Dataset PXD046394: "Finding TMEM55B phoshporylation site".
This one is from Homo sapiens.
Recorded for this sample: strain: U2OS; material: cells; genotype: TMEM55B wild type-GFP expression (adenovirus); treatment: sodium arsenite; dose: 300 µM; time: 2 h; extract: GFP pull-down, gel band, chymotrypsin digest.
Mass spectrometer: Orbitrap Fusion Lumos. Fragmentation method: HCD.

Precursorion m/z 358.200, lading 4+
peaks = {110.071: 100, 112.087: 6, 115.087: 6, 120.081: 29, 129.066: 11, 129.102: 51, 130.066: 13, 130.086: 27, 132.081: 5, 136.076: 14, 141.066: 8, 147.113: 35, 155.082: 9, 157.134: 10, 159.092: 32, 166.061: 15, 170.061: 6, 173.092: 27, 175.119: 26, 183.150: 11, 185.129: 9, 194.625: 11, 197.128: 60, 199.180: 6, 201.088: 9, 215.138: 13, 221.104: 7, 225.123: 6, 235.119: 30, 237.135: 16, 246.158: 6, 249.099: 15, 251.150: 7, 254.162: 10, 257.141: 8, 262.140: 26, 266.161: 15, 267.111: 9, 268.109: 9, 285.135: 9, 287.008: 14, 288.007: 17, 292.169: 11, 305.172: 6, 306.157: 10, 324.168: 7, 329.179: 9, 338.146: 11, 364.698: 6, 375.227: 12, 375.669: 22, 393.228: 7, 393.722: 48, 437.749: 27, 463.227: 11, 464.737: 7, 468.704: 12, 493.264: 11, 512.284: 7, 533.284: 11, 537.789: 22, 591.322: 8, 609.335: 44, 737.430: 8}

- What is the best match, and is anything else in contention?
  ELIAEHKPHIDK, probability 99%

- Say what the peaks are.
  - 110.07: H immonium
- 129.10: y1-H2O
- 130.09: y1-NH3
- 147.11: y1
- 215.14: a2
- 225.12: b2-H2O
- 262.14: y2
- 292.17: y7+++
- 305.17: y5++
- 338.15: internal AEH
- 375.23: y3
- 437.75: y7++
- 463.23: internal PHID
- 493.26: y8-H2O++
- 512.28: y4
- 537.79: y9++
- 591.32: y5-H2O
- 609.34: y5
- 737.43: y6

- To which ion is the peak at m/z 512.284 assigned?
  The signal at m/z 512.284 is annotated y4: the last 4 residues (HIDK), charge 1+.